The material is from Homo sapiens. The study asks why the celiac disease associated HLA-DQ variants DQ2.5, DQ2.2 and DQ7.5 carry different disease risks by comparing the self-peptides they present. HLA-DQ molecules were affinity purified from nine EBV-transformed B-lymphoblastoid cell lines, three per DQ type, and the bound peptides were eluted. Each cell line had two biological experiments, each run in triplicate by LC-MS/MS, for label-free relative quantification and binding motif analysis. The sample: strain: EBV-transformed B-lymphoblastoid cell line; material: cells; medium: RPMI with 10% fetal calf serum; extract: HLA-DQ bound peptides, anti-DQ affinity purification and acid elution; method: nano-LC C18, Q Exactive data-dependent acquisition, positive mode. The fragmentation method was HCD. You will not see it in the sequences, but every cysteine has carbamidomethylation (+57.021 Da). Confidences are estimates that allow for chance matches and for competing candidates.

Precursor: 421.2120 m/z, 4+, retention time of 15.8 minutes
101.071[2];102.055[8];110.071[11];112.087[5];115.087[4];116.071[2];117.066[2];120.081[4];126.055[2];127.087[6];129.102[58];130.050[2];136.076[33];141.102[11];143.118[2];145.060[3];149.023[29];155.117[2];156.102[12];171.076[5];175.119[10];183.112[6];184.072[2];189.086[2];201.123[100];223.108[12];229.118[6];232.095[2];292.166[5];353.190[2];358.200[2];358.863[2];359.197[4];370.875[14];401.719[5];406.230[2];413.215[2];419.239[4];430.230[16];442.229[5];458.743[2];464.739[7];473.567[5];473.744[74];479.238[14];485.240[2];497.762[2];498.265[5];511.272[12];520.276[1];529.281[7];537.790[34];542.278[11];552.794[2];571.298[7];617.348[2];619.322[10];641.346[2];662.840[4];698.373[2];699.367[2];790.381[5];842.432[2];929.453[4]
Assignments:
mz,ion
201.123,a2
473.744,y9++
537.790,y10++
136.076,immonium Y
430.230,y8++
542.278,y4-NH3
175.119,y1
619.322,y11++
102.055,immonium E
529.281,y10-NH3++
464.739,y9-H2O++
229.118,b2
112.087,immonium R-NH3
442.229,y12+++
401.719,y7++
292.166,int. YK
929.453,y9-NH3
662.840,y12++
145.060,int. SG
358.863,y10+++
485.240,y13+++
641.346,y5-NH3
842.432,y8-NH3
358.200,y6++
698.373,y6-NH3
413.215,y11+++
232.095,int. SGS
117.066,int. SG-CO
Top hit: DIESYKSGSGVNNRR (confidence 99%)
Error: +0.6 ppm; Share of listed intensity explained: 58%; Backbone bonds with an ion: 9 of 14; From protein: Golgi SNAP receptor complex member 1 (GOSR1, O95249); Precursor neutral mass: 1680.819 Da